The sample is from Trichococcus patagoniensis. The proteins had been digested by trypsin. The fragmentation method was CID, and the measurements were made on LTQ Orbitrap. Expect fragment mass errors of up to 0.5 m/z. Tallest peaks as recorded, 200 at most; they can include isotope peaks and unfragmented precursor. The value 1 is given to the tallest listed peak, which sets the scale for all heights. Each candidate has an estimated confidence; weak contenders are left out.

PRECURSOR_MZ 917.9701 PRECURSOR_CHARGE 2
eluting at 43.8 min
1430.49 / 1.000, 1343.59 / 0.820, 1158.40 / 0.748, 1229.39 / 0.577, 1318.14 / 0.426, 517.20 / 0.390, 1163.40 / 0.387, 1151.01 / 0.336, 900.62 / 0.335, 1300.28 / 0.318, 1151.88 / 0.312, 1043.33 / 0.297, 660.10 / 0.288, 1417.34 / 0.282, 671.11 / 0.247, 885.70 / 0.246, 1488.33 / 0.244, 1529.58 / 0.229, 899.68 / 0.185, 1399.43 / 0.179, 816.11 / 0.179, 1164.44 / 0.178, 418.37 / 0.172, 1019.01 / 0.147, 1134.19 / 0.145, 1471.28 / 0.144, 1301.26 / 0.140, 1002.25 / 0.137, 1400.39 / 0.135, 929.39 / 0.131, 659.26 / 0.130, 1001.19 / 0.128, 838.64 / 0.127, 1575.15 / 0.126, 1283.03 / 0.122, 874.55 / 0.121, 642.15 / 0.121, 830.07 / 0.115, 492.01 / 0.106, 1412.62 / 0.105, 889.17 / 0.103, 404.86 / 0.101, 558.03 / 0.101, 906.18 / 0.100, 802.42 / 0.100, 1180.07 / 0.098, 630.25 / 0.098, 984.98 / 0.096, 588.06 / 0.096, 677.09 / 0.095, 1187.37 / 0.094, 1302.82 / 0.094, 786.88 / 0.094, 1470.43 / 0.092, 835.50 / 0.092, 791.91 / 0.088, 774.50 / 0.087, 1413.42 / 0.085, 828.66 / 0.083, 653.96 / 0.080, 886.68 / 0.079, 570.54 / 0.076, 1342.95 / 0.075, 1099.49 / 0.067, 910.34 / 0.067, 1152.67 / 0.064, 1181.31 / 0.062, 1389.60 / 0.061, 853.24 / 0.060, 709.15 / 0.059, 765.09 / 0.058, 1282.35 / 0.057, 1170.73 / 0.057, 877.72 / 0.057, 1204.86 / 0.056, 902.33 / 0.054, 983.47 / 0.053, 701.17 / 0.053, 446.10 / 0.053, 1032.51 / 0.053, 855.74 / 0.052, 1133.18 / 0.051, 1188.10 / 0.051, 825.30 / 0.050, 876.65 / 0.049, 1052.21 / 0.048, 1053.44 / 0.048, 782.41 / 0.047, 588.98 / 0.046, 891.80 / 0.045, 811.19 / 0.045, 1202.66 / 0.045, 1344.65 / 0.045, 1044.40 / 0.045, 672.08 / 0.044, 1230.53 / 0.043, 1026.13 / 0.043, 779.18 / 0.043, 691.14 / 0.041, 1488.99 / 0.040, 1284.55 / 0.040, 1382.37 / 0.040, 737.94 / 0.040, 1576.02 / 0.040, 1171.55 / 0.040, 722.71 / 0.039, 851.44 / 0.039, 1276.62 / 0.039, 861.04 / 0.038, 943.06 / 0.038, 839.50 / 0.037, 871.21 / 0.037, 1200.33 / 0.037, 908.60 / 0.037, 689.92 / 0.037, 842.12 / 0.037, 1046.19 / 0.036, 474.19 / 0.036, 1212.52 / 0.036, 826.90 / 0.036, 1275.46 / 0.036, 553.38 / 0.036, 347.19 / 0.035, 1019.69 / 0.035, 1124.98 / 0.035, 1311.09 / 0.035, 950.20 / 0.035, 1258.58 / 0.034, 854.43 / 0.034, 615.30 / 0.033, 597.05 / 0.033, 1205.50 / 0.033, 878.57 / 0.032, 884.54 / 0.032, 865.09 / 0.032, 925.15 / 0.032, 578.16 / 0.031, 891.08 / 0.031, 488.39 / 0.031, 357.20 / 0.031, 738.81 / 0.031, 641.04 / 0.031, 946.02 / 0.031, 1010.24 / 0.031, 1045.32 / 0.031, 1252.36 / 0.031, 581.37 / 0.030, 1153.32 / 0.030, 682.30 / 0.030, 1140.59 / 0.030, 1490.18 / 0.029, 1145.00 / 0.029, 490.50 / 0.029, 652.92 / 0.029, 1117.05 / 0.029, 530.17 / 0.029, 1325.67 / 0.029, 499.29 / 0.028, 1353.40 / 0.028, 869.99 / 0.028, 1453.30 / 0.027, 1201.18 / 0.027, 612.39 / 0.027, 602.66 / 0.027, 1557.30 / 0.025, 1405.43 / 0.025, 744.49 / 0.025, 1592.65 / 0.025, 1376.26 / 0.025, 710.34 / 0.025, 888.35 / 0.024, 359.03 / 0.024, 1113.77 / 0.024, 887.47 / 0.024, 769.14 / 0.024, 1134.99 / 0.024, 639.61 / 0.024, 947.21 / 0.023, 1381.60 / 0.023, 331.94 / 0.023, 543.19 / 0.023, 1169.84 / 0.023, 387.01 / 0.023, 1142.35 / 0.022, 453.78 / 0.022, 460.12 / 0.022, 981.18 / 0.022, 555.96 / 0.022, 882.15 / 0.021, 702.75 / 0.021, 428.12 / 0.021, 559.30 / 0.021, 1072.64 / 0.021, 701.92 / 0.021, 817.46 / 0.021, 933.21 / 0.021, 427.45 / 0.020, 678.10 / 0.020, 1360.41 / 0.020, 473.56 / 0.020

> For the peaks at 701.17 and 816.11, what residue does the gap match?
Gap 114.94: aspartate (D), residue mass 115.03.

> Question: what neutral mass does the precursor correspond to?
The m/z less the proton mass (1.00728), all multiplied by 2, is 1833.926 Da.

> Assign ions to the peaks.
517.20 y5, 630.25 y6 +I, 701.17 y7 +A, 816.11 y8 +D, 929.39 y9 +L, 1043.33 y10 +N, 1158.40 y11 +D, 1229.39 y12 +A, 1343.59 y13 +N, 1430.49 y14 +S, 1529.58 y15 +V, 838.64 y16(2+) +M(+15.99), 404.86 b4, 492.01 b5 +S, 677.09 b7 +NA, 791.91 b8 +D, 906.18 b9 +N, 1019.01 b10 +L, 1134.19 b11 +D, 1318.14 b13 +AI, 1417.34 b14 +V, 1488.33 b15 +A, 387.01 b4-H2O, 588.06 b6-H2O, 660.10 b7-NH3, 1001.19 b10-H2O, 1002.25 b10-NH3, 1187.37 b12-H2O, 1300.28 b13-H2O, 1399.43 b14-H2O, 1470.43 b15-H2O, 1471.28 b15-NH3, 889.17 b9-NH3 or y17(2+), 678.10 b7 M+1, 1044.40 y10 M+1, 1230.53 y12 M+1, 1301.26 b13-H2O M+1, 1344.65 y13 M+1

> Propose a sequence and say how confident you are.
GTM(+15.99)VSNADNLDAIVASLK
Chance of being right: 0.99

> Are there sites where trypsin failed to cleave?
No.

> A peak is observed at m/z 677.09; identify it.
For m/z 677.09, the assignment is b7: the first 7 residues (GTMVSNA), charge 1+.

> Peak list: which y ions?
y5, y6, y7, y8, y9, y10, y11, y12, y13, y14, y15 and y16.

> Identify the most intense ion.
The annotation at m/z 1430.49 is y14, which stands for the last 14 residues (SNADNLDAIVASLK), charge 1+.